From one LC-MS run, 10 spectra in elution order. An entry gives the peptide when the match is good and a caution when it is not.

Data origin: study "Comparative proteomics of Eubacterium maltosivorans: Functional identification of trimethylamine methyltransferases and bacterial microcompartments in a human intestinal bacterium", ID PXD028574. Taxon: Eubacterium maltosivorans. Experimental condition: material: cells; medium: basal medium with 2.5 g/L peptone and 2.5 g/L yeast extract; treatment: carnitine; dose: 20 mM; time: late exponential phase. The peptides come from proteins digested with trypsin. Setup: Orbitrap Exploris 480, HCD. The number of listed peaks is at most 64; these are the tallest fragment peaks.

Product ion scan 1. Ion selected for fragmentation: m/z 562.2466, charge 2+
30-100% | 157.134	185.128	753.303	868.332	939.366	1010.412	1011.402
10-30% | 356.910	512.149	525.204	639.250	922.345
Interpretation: LAADNNC(pam)CTK, 70%
Fragment matches: 639.25 (y5) | 753.30 (y6) | 868.33 (y7) | 939.37 (y8) | 1010.41 (y9) | 185.13 (b2) | 922.35 (y8-NH3) | 157.13 (a2)

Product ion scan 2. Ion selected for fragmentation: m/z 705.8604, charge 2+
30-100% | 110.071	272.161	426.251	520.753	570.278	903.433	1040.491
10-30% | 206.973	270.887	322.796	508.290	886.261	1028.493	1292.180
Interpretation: SAIVHGGYAEAHAK, 90%
Fragment matches: 426.25 (y4) | 903.43 (y9) | 1040.49 (y10) | 520.75 (y10(2+)) | 570.28 (y11(2+)) | 272.16 (b3) | 508.29 (b5) | 110.07 (Imm-H)

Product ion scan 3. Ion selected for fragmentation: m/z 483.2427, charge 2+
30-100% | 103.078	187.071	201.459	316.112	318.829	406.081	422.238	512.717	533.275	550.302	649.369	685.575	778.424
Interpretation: ADEVQFGAK picked at isotope +1, 99%
Fragment matches: 422.24 (y4) | 550.30 (y5) | 649.37 (y6) | 778.42 (y7) | 187.07 (b2) | 316.11 (b3) | 533.28 (y5-NH3)

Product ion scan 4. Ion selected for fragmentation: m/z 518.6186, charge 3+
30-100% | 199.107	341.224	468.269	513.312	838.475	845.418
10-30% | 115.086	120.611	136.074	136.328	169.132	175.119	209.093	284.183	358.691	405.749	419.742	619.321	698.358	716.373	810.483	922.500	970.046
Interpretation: LRKDPVEPE(-h2o)VAYR, 35%
Fragment matches: 175.12 (y1) | 619.32 (y5) | 716.37 (y6) | 358.69 (y6(2+)) | 845.42 (y7) | 513.31 (b4) | 838.48 (b7) | 419.74 (b7(2+)) | 468.27 (b8(2+)) | 698.36 (y6-H2O) | 810.48 (a7) | 209.09 (PE(-h2o) internal) | 136.07 (Imm-Y)

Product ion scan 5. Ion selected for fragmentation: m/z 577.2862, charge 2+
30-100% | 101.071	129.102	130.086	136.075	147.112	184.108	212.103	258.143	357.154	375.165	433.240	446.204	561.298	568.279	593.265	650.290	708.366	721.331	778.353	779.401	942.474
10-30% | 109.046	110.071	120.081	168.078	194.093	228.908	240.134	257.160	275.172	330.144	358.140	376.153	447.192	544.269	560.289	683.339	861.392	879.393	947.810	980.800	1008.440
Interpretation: QT(-h2o)YAFGAGTQK, 90%
Fragment matches: 147.11 (y1) | 275.17 (y2) | 433.24 (y4) | 561.30 (y6) | 708.37 (y7) | 779.40 (y8) | 942.47 (y9) | 212.10 (b2) | 375.17 (b3) | 446.20 (b4) | 593.27 (b5) | 650.29 (b6) | 721.33 (b7) | 778.35 (b8) | 879.39 (b9) | 129.10 (y1-H2O) | 130.09 (y1-NH3) | 257.16 (y2-H2O) | 258.14 (y2-NH3) | 544.27 (y6-NH3) | 194.09 (b2-H2O) | 357.15 (b3-H2O) | 358.14 (b3-NH3) | 861.39 (b9-H2O) | 101.07 (a1) | 184.11 (a2) | 568.28 (precursor-H2O(2+)) | 120.08 (Imm-F) | 136.08 (Imm-Y)

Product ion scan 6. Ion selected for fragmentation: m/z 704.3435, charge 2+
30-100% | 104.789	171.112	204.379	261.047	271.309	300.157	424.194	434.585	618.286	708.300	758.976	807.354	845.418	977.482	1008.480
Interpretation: SETLGIVGESGC(pam)GK, 35%
Fragment matches: 708.30 (y7) | 807.35 (y8) | 977.48 (y10)

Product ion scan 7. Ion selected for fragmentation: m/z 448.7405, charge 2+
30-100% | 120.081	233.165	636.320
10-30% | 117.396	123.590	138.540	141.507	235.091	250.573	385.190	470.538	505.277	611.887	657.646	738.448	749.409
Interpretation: FLMAC(pam)IK, 55%
Fragment matches: 505.28 (y4) | 636.32 (y5) | 749.41 (y6) | 233.17 (a2) | 120.08 (Imm-F)

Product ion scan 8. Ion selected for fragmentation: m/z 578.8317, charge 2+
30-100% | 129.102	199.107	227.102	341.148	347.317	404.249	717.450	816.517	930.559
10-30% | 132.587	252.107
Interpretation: PENVTLVGVTK, 90%
Fragment matches: 404.25 (y4) | 717.45 (y7) | 816.52 (y8) | 930.56 (y9) | 227.10 (b2) | 341.15 (b3) | 129.10 (y1-H2O) | 199.11 (a2)

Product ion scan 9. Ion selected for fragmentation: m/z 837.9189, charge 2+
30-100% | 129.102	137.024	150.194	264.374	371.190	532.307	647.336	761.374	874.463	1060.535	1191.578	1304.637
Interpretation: LAGEIMDALNN(deam)SGAAVK, 85%
Fragment matches: 532.31 (y6) | 647.34 (y7) | 761.37 (y8) | 874.46 (y9) | 1060.54 (y11) | 1191.58 (y12) | 1304.64 (y13) | 371.19 (b4) | 129.10 (y1-H2O)

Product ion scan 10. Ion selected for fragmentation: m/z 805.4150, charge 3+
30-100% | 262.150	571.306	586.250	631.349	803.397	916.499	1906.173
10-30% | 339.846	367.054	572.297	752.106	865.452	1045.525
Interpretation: VLQTEIPELMDVEIGDQIQSR picked at isotope +1, 90%
Fragment matches: 262.15 (y2) | 631.35 (y5) | 803.40 (y7) | 1045.53 (y9) | 571.31 (b5) | 586.25 (PELMD internal)